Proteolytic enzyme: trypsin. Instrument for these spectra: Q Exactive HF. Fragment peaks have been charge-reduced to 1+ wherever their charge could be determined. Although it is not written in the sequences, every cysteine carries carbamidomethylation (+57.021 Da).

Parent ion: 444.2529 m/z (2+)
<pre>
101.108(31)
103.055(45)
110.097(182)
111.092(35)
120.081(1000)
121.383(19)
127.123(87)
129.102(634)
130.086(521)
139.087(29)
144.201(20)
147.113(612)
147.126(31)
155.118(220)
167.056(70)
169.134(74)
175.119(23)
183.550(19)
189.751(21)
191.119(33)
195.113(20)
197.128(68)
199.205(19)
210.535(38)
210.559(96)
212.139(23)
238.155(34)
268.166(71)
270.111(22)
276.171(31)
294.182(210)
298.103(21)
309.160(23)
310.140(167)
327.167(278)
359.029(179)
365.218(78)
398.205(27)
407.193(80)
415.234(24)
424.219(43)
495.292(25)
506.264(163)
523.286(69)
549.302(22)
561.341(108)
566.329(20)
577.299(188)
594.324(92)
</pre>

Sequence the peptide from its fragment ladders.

The precursor sits at m/z 444.2529 with charge 2+, so the neutral mass is 886.491 Da.

Beginning at water plus a proton (19.018), read the y ions from the C-terminus:
y1 147.113: +128.095 = K
y2 294.182: +147.069 = F
y3 365.218: +71.036 = A
y5 561.341: +196.123 = possibly P + V
Beyond the last y ion, up to the whole peptide (MH+): 326.16 = a gap, not read here

Series: b; read from: N-terminus; start: a proton (1.007):
b1 155.118: +154.111 = K with the terminal +26.02
b2 212.139: +57.021 = G
b3 327.167: +115.028 = D
b4 424.219: +97.052 = P
b5 523.286: +99.067 = V
b6 594.324: +71.038 = A
Final b -> MH+ less water: 275.16 = possibly F + K

[+26.0157]-KGDPVAFK, calculated mass 886.491 Da, is the peptide that was matched.

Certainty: 0.90
Annotated peaks: 101.108 imm. K; 120.081 imm. F; 127.123 a1; 129.102 y1-H2O; 130.086 y1-NH3; 147.113 y1; 155.118 b1; 169.134 internal PV-CO; 195.113 b2-NH3; 197.128 internal PV; 212.139 b2; 268.166 internal PVA; 270.111 internal GDP; 276.171 y2-H2O; 294.182 y2; 310.140 b3-NH3; 327.167 b3; 365.218 y3; 407.193 b4-NH3; 415.234 internal PVAF; 424.219 b4; 495.292 a5; 506.264 b5-NH3; 523.286 b5; 561.341 y5; 566.329 a6; 577.299 b6-NH3; 594.324 b6